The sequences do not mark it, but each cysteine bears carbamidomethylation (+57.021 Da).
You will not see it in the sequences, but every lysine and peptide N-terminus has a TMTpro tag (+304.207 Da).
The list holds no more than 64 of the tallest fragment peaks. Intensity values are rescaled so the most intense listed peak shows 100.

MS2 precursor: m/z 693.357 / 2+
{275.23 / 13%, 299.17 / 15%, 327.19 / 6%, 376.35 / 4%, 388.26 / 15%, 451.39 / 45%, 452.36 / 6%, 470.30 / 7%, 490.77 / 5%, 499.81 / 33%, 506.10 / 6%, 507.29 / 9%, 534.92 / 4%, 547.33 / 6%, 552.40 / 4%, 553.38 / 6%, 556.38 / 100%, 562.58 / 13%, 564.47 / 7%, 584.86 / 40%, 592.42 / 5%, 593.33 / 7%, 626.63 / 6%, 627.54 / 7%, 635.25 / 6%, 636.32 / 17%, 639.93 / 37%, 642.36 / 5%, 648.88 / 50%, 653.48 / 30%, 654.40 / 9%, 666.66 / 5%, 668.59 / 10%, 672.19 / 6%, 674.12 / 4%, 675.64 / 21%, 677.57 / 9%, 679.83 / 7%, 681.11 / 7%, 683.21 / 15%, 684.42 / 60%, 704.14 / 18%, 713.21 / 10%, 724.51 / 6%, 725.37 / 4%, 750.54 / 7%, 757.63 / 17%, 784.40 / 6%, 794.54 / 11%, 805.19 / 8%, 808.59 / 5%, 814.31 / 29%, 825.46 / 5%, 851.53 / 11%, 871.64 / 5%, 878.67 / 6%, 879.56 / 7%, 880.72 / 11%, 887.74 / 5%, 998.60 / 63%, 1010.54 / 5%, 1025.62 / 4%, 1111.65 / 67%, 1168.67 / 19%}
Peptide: AMEGTGFLGQA
Reliability: 0.99
Mods: only the fixed ones | Calculated monoisotopic mass: 1384.6981 Da | Backbone bonds with an ion: 8 of 10 | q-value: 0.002 | From protein: Serine--tRNA ligase (serS, A0A5P2AU03) | Location: 203-213 | Species: Streptomyces venezuelae | Measured neutral mass: 1384.699 Da | Residues the ladder does not order: G4-T5, Q10-A11
Ions assigned: y3 = 275.23, b1 = 376.35, y4 = 388.26, b2 = 507.29, y6 = 592.42, b3 = 636.32, parent-H2O++ = 684.42, y8 = 750.54, b5 = 794.54, b6 = 851.53, y9 = 879.56, b7 = 998.60, y10 = 1010.54, b8 = 1111.65, b9 = 1168.67

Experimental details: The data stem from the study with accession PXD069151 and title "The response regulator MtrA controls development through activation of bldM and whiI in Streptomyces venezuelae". Taxonomy: Streptomyces venezuelae. The study asks how the response regulator MtrA controls development in Streptomyces venezuelae, whose deletion mutant is bald on R2YE but sporulates on MYM agar. Wild-type and mtrA deletion strains were grown on MYM or R2YE (without glucose) agar and compared by TMT-multiplexed proteomics. Sample details: strain: NRRL B-65442; material: mycelium from agar colonies; time: 5 days; mixed channels: wild type and mtrA deletion, each on MYM agar and R2YE agar; genome: NZ_CP018074.1. Proteins were subjected to digestion with trypsin. Fragmentation by CID; spectra measured on Orbitrap Eclipse. Fragment tolerance: 0.5 m/z.